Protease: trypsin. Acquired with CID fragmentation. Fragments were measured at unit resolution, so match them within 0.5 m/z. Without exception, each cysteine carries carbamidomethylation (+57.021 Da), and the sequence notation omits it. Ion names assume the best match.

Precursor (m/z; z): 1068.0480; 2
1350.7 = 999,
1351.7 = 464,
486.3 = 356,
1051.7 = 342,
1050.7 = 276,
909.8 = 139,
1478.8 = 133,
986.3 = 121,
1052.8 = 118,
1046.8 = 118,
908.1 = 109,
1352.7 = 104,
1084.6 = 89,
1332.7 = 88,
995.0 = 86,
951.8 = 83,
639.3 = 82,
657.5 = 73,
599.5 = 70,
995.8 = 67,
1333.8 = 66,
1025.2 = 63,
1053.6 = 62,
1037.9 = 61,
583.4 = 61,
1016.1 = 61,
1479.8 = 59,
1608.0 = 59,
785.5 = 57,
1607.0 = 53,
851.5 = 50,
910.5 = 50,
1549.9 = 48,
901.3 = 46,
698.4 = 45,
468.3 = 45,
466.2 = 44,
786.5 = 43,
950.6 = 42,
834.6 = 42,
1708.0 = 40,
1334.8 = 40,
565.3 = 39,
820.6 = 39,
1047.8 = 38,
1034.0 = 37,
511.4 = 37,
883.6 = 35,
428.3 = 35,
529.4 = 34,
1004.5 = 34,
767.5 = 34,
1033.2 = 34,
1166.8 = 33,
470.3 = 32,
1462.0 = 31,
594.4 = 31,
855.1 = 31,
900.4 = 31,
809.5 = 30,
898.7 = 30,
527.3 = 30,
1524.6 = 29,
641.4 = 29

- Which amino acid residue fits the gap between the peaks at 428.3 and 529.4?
  Measured gap 101.1 versus residue mass 101.0: a match to threonine (T).

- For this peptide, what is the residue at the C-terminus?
  Q, glutamine.

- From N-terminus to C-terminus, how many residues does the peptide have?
  The peptide has 19 residues.

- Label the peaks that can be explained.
  468.3 -> y4, 851.5 -> y7, 950.6 -> y8, 1051.7 -> y9, 1350.7 -> y12, 1478.8 -> y13, 1549.9 -> y14, 1607.0 -> y15, 1708.0 -> y16, 428.3 -> b3, 529.4 -> b4, 657.5 -> b6, 785.5 -> b7, 1084.6 -> b10, 908.1 -> b16 2+, 951.8 -> b17 2+, 995.0 -> b18 2+, 1332.7 -> y12-H2O, 511.4 -> b4-H2O, 639.3 -> b6-H2O, 767.5 -> b7-H2O, 1052.8 -> y9 13C, 1351.7 -> y12 13C, 1479.8 -> y13 13C, 1608.0 -> y15 13C

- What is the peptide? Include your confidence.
  WLQTGAKPSDTVRNLFSSQ
Reliability: 99%

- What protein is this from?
  Small ribosomal subunit protein bS16 (rpsP, P21474), residues 59 to 77.

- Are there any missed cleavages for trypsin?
  Yes; the enzyme missed 1, after R13.